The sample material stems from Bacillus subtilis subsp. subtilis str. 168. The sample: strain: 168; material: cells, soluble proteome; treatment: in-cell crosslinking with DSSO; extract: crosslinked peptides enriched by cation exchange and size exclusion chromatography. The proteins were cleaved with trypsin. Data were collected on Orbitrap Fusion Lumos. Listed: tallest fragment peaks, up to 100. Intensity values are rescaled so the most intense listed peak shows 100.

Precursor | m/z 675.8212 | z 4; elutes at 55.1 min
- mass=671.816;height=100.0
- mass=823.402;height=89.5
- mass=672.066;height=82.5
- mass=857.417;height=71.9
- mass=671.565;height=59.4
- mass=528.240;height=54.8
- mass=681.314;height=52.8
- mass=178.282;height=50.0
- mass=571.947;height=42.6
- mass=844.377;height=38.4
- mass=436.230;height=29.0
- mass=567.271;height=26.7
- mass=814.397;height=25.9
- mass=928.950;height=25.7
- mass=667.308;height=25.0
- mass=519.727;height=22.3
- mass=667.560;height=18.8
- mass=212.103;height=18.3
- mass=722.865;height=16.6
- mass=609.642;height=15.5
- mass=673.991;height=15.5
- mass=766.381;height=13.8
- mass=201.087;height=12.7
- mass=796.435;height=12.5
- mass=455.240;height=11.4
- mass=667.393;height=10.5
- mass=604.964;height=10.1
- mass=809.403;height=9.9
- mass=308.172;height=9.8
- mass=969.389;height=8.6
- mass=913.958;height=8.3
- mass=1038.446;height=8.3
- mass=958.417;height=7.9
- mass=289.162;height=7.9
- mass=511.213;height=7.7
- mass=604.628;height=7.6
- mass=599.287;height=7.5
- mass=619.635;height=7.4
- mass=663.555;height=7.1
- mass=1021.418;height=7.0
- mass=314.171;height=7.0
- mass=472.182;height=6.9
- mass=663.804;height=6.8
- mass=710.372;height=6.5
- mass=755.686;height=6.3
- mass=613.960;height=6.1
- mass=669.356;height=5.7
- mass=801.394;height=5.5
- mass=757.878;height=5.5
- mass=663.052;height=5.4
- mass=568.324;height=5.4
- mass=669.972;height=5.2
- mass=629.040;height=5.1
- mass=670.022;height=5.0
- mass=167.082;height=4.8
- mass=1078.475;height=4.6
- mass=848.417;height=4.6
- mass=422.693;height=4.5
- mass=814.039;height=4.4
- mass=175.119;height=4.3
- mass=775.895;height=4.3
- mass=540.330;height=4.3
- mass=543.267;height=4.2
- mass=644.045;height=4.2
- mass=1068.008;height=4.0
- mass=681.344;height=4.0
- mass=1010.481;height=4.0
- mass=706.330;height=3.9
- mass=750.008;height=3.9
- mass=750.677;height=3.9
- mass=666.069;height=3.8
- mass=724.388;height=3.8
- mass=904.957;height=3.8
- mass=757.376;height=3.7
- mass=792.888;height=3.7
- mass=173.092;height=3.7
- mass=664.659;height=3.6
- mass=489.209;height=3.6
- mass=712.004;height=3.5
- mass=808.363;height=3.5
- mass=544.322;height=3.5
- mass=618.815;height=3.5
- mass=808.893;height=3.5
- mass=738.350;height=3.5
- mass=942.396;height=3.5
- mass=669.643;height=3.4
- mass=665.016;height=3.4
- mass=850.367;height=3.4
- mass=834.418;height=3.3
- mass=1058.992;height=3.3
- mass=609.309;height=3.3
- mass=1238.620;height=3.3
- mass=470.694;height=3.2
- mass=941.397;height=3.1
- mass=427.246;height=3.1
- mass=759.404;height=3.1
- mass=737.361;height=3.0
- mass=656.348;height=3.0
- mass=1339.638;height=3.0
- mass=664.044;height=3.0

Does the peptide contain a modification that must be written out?
None.

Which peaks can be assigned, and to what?
m/z 175.119: y1
m/z 289.162: y2
m/z 436.230: y3
m/z 567.271: y4
m/z 681.314: y5
m/z 844.377: y6
m/z 422.693: y6++
m/z 958.417: y7
m/z 528.240: y8++
m/z 308.172: b3
m/z 455.240: b4
m/z 568.324: b5
m/z 667.393: b6
m/z 796.435: b7
m/z 722.865: b13++
m/z 766.381: b14++
m/z 823.402: b15++
m/z 928.950: b17++
m/z 619.635: b17+++
m/z 1010.481: b18++
m/z 673.991: b18+++
m/z 712.004: b19+++
m/z 755.686: b20+++
m/z 941.397: y7-NH3
m/z 1038.446: y8-NH3
m/z 519.727: y8-NH3++
m/z 656.348: b12-H2O++
m/z 757.376: b14-H2O++
m/z 814.397: b15-H2O++
m/z 1058.992: b19-NH3++
m/z 427.246: a4
m/z 540.330: a5
m/z 671.565: p-NH3++++
m/z 212.103: internal-NP
m/z 489.209: internal-NPNY
m/z 671.816: p-NH3++++ iso1
m/z 672.066: p-NH3++++ iso2
m/z 757.878: b14-H2O++ iso1
m/z 942.396: y7-NH3 iso1

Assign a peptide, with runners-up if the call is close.
IGHFIVEPGHELDSNPNYNMFNR
Confidence in the match: 99%

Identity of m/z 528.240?
That peak, m/z 528.240, is y8++: the last 8 residues (PNYNMFNR), charge 2+.

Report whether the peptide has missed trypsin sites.
Missed cleavages: none.

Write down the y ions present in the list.
y1, y2, y3, y4, y5, y6, y7 and y8.